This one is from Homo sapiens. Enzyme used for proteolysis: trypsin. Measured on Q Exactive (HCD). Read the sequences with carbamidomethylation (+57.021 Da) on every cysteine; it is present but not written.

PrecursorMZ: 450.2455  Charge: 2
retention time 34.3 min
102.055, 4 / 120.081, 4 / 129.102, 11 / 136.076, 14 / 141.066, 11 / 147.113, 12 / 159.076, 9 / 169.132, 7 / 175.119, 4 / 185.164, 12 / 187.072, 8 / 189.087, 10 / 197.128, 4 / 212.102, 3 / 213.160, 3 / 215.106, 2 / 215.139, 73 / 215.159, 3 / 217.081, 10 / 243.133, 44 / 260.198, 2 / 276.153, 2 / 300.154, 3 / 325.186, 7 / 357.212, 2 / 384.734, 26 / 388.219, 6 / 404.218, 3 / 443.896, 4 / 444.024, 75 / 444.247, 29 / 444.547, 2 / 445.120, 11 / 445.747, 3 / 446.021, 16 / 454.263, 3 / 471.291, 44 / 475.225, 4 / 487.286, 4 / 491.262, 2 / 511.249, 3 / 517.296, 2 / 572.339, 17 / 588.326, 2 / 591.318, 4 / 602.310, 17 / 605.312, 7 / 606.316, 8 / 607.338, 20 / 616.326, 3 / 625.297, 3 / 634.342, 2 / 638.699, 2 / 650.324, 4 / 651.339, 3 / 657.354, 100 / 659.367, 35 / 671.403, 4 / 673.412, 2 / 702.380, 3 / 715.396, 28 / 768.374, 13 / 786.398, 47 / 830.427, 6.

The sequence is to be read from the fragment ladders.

Charge 2+ and m/z 450.2455 put the neutral mass of the precursor at 898.476 Da.

We read the y series from the C-terminus, starting from water plus a proton (19.018):
y1 147.113: +128.095 = K
y2 260.198: +113.085 = L/I
y4 471.291: +211.093 = possibly N + P
y 657.354: +186.063 = possibly W, or A + D, or E + G
y 786.398: +129.044 = E
From the last y ion to the whole peptide (MH+): 113.09 = L/I

b-ion ladder, read starting at the N-terminus, from a single proton (1.007):
b2 243.133: +242.126 = possibly E + L/I, or K + N
b3 300.154: +57.021 = G

Joining the ladders at b 300.154 and y 471.291: 129.05 = E

From these steps alone: LEGE[gap 211.093]LK. L = Leu or Ile.

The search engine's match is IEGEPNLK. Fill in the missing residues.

211.093 Da is PN, whose residues add up to 211.096.
Total: 898.476 Da calculated, 898.476 Da from the precursor.

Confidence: 0.99
Labelled peaks: immonium E at 102.055, y1-H2O at 129.102, y1 at 147.113, int. EG-CO at 159.076, int. EG at 187.072, int. PN at 212.102, a2 at 215.139, b2 at 243.133, y2 at 260.198, b3 at 300.154, int. PNL at 325.186, y3-NH3 at 357.212, y4-NH3 at 454.263, y4 at 471.291, y6 at 657.354, y7 at 786.398